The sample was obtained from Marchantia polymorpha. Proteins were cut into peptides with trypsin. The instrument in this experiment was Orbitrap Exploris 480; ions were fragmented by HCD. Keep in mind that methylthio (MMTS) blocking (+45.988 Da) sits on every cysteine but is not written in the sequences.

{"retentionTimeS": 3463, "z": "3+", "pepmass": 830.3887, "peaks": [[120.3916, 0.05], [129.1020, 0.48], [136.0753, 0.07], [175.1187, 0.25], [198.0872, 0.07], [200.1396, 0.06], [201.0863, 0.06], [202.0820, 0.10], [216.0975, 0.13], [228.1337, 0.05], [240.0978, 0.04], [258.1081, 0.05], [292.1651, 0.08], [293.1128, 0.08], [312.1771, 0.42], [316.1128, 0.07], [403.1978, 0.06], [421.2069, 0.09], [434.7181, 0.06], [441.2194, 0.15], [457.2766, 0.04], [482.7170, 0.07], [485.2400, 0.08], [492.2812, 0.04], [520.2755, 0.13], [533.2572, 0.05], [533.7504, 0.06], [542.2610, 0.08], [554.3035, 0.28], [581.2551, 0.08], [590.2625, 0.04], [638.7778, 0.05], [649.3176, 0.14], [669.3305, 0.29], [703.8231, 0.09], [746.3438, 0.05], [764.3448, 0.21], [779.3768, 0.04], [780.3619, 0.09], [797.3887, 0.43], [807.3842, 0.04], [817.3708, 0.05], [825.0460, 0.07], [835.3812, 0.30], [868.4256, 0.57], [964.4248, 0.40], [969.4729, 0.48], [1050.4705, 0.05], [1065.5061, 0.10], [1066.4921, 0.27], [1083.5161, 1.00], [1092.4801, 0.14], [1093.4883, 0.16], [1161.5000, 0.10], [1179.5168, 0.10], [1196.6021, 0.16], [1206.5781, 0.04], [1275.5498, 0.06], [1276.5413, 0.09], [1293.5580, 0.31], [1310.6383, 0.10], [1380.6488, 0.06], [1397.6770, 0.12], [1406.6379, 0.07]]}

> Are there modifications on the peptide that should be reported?
Negative.

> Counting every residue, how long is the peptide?
21 residues.

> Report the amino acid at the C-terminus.
Arginine, R.

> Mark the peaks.
175.1187,y1
312.1771,y2
441.2194,y3
554.3035,y4
669.3305,y5
797.3887,y6
868.4256,y7
434.7181,y7++
969.4729,y8
485.2400,y8++
1083.5161,y9
542.2610,y9++
1196.6021,y10
1310.6383,y11
1397.6770,y12
292.1651,b2
421.2069,b3
520.2755,b4
649.3176,b5
764.3448,b6
835.3812,b7
964.4248,b8
482.7170,b8++
1092.4801,b9
1179.5168,b10
590.2625,b10++
1293.5580,b11
1406.6379,b12
703.8231,b12++
779.3768,y6-H2O
780.3619,y6-NH3
1065.5061,y9-H2O
1066.4921,y9-NH3
533.2572,y9-H2O++
533.7504,y9-NH3++
1380.6488,y12-NH3
403.1978,b3-H2O
817.3708,b7-H2O
1161.5000,b10-H2O
581.2551,b10-H2O++
1275.5498,b11-H2O
1276.5413,b11-NH3
492.2812,a4
807.3842,a7
198.0872,int QS-H2O
200.1396,int NI-CO
201.0863,int AE
202.0820,int SN
216.0975,int QS
228.1337,int NI
240.0978,int EQ-H2O
258.1081,int EQ
293.1128,int YE
316.1128,int EDA
136.0753,immonium Y
1093.4883,b9 isotope

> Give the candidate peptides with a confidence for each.
KYEVEDAEQSNINTAQDLEHR
Assignment confidence: confident
Could also be: none in contention

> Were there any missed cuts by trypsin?
Total missed: 1 (after K1).

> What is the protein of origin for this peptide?
Eukaryotic translation initiation factor 3 subunit B (AXG93_2646s1190, A0A176W7B0), residues 654 to 674.

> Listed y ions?
y1, y2, y3, y4, y5, y6, y7, y8, y9, y10, y11 and y12.

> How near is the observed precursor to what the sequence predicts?
Against the calculated m/z of 830.3895, the error is -0.9 ppm.